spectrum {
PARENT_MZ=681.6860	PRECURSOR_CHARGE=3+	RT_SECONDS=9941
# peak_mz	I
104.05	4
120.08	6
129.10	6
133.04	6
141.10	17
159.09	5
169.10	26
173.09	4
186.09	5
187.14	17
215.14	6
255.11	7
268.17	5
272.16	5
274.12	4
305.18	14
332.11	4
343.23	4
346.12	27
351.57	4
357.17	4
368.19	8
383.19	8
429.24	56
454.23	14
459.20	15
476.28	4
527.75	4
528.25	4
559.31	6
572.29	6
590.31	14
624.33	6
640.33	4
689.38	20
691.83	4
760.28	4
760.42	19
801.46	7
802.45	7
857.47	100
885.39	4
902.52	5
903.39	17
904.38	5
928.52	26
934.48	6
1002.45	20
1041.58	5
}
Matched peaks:
| m/z | ion |
|---|---|
| 305.18 | y3 |
| 590.31 | y6 |
| 689.38 | y7 |
| 760.42 | y8 |
| 857.47 | y9 |
| 429.24 | y9++ |
| 928.52 | y10 |
| 1041.58 | y11 |
| 186.09 | b2 |
| 346.12 | b3 |
| 459.20 | b4 |
| 572.29 | b5 |
| 903.39 | b8 |
| 1002.45 | b9 |
| 129.10 | y1-H2O |
| 141.10 | AP-CO internal |
| 169.10 | AP internal |
| 187.14 | IT-CO internal |
| 215.14 | IT internal |
| 268.17 | PAV internal |
| 274.12 | C[Carbamidomethyl]I internal |
| 332.11 | TN[Deamidated]D internal |
| 357.17 | AVDA internal |
| 383.19 | PAVD internal |
| 454.23 | PAVDA internal |
| 133.04 | imm(C(cam)) |
Candidate: ANC[Carbamidomethyl]IITN[Deamidated]DVLAPAVDAVASK
Confidence: confident
Modified residues: carbamidomethylation on C3 and deamidation on N7; Elemental formula: C87H147N23O31S; Matched intensity: 80%; Bonds covered: 12 of 19; Protein match: Acyl-coenzyme A synthetase ACSM3, mitochondrial (ACSM3, Q53FZ2); Position in protein: 168-187; Species: Homo sapiens; Measured neutral mass: 2042.036 Da

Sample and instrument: Sample species: Homo sapiens. Sample details: method: Q Exactive, LC-MS/MS. Digestion: trypsin. The technique used to fragment the peptides was HCD.